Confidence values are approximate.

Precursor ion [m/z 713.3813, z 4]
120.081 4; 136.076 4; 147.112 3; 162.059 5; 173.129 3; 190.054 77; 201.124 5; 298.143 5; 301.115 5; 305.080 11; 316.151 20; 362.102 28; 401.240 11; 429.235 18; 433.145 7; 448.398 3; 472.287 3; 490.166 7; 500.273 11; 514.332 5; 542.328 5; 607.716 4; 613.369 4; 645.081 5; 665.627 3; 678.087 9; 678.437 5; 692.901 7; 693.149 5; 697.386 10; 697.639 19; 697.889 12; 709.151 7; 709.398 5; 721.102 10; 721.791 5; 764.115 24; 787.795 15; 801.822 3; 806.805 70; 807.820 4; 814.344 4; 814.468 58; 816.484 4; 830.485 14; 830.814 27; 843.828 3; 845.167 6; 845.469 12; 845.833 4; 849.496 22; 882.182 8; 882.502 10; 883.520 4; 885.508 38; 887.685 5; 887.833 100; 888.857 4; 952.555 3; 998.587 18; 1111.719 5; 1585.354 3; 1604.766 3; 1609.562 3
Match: (ac)-M(ox)DGAGAEEVLAPLRLAVRQQGDLVRK
Conf.: 90%
Monoisotopic mass: 2849.5182 Da; Error: -7.7 ppm; Bonds covered: 9 of 25; Species: Homo sapiens; Neutral mass: 2849.496 Da
Ion assignments:
y1: 147.112
y18^3+: 678.087
y19^3+: 721.102
y20^3+: 764.115
y21^3+: 787.795
y22^3+: 806.805
y23^3+: 830.485
y24^3+: 849.496
y25^3+: 887.833
b1: 190.054
b2: 305.080
b3: 362.102
b4: 433.145
b5: 490.166
y5-17: 613.369
a1: 162.059
prec-64^4+: 697.386
QGD internal: 301.115
prec-64^4+ isotope: 697.639
prec-64^4+ 2nd isotope: 697.889
y23^3+ isotope: 830.814

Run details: The sample was sourced from Homo sapiens. Fragmentation used: HCD.